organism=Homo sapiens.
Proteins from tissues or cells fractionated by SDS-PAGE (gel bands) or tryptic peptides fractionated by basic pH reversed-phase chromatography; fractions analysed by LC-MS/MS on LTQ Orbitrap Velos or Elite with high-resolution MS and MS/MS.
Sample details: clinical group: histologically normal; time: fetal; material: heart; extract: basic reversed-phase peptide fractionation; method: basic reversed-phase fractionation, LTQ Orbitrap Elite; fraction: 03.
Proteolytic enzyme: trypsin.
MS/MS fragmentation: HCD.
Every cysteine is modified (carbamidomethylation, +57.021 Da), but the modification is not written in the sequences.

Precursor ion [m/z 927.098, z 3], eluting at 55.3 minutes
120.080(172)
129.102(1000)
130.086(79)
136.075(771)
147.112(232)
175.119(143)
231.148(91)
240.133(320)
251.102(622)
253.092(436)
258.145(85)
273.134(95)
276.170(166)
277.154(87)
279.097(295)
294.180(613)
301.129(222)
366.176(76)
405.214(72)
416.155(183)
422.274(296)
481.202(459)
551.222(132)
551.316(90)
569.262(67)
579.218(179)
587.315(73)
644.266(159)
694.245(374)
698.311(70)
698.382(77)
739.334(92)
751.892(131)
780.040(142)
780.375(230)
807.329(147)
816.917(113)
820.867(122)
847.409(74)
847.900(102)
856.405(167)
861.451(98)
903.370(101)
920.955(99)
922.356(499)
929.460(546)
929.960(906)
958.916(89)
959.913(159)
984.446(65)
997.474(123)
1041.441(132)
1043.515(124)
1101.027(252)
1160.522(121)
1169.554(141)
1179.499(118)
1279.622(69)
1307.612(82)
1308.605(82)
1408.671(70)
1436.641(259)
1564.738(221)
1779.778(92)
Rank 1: DYYHDLDPEEARDWLYFEKFK 0.99
Theoretical neutral mass: 2778.2602 Da
Source protein: Heat shock 70 kDa protein 12B (HSPA12B, Q96MM6)
Location: 124-144
Observed mass: 2778.272 Da
Matched peaks: 120.080 -> Imm-F; 129.102 -> y1-H2O; 130.086 -> y1-NH3; 136.075 -> Imm-Y; 147.112 -> y1; 240.133 -> EK-H2O internal; 251.102 -> a2; 253.092 -> HD internal; 258.145 -> EK internal; 273.134 -> YH-CO internal; 276.170 -> y2-H2O; 277.154 -> y2-NH3; 279.097 -> b2; 294.180 -> y2; 301.129 -> YH internal; 366.176 -> HDL internal; 405.214 -> FEK internal; 416.155 -> YHD internal; 422.274 -> y3; 481.202 -> HDLD internal; 551.222 -> a4; 551.316 -> y4; 579.218 -> b4; 694.245 -> b5; 698.311 -> PEEARD internal; 698.382 -> y5; 751.892 -> y11²⁺; 780.040 -> y18³⁺; 780.375 -> y18³⁺ iso1; 807.329 -> b6; 861.451 -> y6; 903.370 -> b14²⁺; 922.356 -> b7; 929.460 -> y14²⁺; 929.960 -> y14²⁺ iso1; 959.913 -> b15²⁺; 1041.441 -> b16²⁺; 1043.515 -> y16²⁺; 1101.027 -> y17²⁺; 1169.554 -> y18²⁺; 1179.499 -> b18²⁺